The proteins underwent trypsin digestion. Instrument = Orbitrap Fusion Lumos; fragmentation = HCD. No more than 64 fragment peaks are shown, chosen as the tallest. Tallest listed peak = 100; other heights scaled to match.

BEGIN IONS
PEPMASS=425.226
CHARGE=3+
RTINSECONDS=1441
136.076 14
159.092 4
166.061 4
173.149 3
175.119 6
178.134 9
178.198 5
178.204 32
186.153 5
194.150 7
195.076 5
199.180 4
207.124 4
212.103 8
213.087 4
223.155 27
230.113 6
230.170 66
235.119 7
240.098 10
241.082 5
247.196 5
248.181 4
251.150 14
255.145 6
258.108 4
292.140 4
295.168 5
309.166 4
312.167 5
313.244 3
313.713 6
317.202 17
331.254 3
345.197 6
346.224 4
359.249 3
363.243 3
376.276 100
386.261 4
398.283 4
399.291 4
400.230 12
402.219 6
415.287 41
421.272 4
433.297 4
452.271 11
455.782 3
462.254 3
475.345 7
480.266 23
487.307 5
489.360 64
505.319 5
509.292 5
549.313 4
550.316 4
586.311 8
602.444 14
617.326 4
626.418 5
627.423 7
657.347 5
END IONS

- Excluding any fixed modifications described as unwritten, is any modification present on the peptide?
  Reportable modification: yes; a TMT 6/10/11-plex tag on the N-terminus.

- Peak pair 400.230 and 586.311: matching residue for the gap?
  Here the gap is 186.081, a match for tryptophan (W) with its residue mass of 186.079.

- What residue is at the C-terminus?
  The residue is arginine (R).

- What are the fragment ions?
  m/z 136.076: imm(Y)
m/z 159.092: imm(W)
m/z 175.119: y1
m/z 230.170: cleaved tag
m/z 255.145: y2-NH3
m/z 309.166: b3++
m/z 312.167: y3-NH3
m/z 317.202: b1
m/z 400.230: y4
m/z 452.271: a2
m/z 462.254: b2-H2O
m/z 480.266: b2
m/z 586.311: y5
m/z 617.326: b3
m/z 657.347: y6

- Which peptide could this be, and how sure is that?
  (+229.16)-SYHAWAGPR
Confidence in the match: 0.99

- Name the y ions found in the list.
  y1, y4, y5 and y6.